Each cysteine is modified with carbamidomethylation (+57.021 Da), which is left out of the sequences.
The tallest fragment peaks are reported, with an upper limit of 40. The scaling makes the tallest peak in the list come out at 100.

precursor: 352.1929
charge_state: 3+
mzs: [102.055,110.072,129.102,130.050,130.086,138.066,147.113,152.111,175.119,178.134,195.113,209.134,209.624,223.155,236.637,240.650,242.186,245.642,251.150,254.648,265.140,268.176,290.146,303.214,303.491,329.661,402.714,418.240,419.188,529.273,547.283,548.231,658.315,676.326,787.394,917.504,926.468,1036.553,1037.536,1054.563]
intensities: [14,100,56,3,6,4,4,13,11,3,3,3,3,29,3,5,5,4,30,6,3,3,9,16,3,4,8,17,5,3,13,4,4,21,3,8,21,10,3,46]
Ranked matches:
#1 HLKEEDRK (confident)
Error: +0.2 ppm
Matched intensity: 81%
Bonds covered: 7 of 7
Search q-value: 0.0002
Protein: BCLAF1 and THRAP3 family member 3 (Bclaf3, A2AG58)
Stretches of unproven order: none
What each peak is: 102.055 [imm. E], 110.072 [imm. H], 129.102 [y(1)-H2O], 130.086 [y(1)-NH3], 147.113 [y(1)], 152.111 [y(2)++], 209.624 [y(3)++], 223.155 [a(2)], 242.186 [internal-LK], 245.642 [b(4)-H2O++], 251.150 [b(2)], 254.648 [b(4)++], 265.140 [y(4)-H2O++], 303.214 [y(2)], 329.661 [y(5)-H2O++], 402.714 [y(6)++], 418.240 [y(3)], 529.273 [y(4)-H2O], 547.283 [y(4)], 658.315 [y(5)-H2O], 676.326 [y(5)], 787.394 [y(6)-NH3], 917.504 [y(7)], 1054.563 [p]

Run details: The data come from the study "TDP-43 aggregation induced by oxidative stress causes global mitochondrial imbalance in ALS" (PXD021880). The analysed material came from Mus musculus. enzyme=trypsin. Instrument used: Q Exactive HF. Processing: isotope clusters collapsed and converted to charge 1; other peaks left as measured.